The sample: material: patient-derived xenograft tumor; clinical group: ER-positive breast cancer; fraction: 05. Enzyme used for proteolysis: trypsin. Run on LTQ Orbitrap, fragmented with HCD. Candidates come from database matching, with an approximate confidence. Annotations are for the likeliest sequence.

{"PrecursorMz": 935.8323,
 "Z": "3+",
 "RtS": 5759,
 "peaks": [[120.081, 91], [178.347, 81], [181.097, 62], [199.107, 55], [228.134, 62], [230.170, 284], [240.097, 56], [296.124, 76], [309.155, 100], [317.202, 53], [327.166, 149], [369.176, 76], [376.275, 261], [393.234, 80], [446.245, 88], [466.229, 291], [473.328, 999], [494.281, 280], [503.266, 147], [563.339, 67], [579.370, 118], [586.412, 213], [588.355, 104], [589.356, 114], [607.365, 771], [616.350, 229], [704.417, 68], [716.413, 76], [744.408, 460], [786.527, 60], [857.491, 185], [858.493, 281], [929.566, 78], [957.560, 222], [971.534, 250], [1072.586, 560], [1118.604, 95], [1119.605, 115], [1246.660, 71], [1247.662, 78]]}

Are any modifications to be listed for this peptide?
Reportable modification: yes; a TMT 6/10/11-plex tag on the N-terminus and a TMT 6/10/11-plex tag on K21.

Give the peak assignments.
y(1) +K[TMT6plex]	376.275
y(2) +P	473.328
y(3) +L	586.412
y(5) +TV	786.527
b(1) +[TMT6plex]-S	317.202
b(2) +E	446.245
b(3) +G	503.266
b(4) +L	616.350
b(5) +Q	744.408
b(6) +L	857.491
b(7) +N	971.534
b(8) +F	1118.604
b(9) +Q	1246.660
a(4)	588.355
a(5)	716.413
internal LN	228.134
imm. F	120.081
intact tag	230.170
b(8) 13C	1119.605
b(9) 13C	1247.662

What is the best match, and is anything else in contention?
#1 [TMT6plex]-SEGLQLNFQQNVDDAMTVLPK[TMT6plex]	99%

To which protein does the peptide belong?
Ubiquitin carboxyl-terminal hydrolase MINDY-1 (MINDY1, Q8N5J2, Homo sapiens), residues 183 to 203 (other genes whose proteins hold it: 1).

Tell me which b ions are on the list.
b1, b2, b3, b4, b5, b6, b7, b8 and b9.

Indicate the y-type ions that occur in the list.
y1, y2, y3 and y5.

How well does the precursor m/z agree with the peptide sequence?
The m/z should be 935.8334 in theory, so the error is -1.2 ppm.